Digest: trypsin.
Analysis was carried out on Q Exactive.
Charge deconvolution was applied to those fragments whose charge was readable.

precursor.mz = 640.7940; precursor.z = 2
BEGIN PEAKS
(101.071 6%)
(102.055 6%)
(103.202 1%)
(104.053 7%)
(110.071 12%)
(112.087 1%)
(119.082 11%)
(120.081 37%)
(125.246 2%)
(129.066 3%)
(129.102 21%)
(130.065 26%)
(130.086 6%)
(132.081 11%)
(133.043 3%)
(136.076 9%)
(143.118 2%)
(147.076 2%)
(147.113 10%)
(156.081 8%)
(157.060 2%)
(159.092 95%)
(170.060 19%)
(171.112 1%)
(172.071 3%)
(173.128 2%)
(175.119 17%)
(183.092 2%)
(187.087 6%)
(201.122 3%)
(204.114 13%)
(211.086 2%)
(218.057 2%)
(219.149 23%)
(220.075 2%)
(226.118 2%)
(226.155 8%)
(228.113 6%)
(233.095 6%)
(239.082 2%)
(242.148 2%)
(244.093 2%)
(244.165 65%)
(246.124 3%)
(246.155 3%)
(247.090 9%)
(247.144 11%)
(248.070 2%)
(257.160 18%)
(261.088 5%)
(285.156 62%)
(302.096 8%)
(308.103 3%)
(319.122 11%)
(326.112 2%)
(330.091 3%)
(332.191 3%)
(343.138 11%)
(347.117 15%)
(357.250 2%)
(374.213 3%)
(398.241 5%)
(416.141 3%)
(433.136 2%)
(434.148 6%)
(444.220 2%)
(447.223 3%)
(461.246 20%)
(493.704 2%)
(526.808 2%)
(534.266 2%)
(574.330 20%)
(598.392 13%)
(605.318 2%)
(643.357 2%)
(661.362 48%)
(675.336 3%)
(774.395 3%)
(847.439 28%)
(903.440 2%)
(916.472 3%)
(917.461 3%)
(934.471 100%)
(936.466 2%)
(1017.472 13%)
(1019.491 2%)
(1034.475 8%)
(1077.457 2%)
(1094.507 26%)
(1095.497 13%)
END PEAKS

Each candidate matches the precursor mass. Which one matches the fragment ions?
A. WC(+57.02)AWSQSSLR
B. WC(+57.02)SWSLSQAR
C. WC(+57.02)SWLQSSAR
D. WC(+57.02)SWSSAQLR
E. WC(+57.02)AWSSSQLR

The answer is B.

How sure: very strong
Fragment annotation:
  101.071 imm. Q
  112.087 imm. R-NH3
  133.043 imm. C(cam)
  159.092 imm. W
  173.128 internal SL-CO
  175.119 y1
  201.122 internal SL
  220.075 internal C(+57.02)S-CO
  246.155 y2
  248.070 internal C(+57.02)S
  319.122 a2
  347.117 b2
  374.213 y3
  416.141 b3-H2O
  434.148 b3
  444.220 y4-NH3
  461.246 y4
  574.330 y5
  643.357 y6-H2O
  661.362 y6
  847.439 y7
  934.471 y8
  1094.507 y9